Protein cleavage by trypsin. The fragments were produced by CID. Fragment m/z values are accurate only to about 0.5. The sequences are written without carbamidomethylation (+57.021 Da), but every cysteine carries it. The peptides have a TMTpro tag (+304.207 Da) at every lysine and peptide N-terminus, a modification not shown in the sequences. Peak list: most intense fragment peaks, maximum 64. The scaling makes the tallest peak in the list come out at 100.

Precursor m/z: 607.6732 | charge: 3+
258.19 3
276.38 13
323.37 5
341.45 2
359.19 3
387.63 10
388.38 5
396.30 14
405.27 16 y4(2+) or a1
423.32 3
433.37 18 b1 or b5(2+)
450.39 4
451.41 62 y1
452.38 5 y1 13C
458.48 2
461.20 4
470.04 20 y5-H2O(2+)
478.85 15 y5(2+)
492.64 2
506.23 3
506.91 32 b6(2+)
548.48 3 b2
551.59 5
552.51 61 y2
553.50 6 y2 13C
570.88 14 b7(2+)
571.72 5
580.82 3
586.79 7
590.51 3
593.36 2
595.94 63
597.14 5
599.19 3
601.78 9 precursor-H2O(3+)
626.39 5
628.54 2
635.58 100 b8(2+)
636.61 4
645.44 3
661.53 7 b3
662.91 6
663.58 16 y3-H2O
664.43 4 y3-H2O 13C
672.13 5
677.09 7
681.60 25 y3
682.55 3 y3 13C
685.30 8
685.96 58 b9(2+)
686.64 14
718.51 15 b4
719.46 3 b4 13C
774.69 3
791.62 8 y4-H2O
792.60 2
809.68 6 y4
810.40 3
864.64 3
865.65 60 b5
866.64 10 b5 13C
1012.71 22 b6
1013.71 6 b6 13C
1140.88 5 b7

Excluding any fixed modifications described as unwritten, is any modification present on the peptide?
Modifications to report: none.

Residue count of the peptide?
It has 10 residues.

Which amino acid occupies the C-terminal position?
The residue is lysine (K).

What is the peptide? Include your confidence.
QDLGFFQETK - firm

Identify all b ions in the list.
b2, b3, b4, b5, b6, b7, b8 and b9.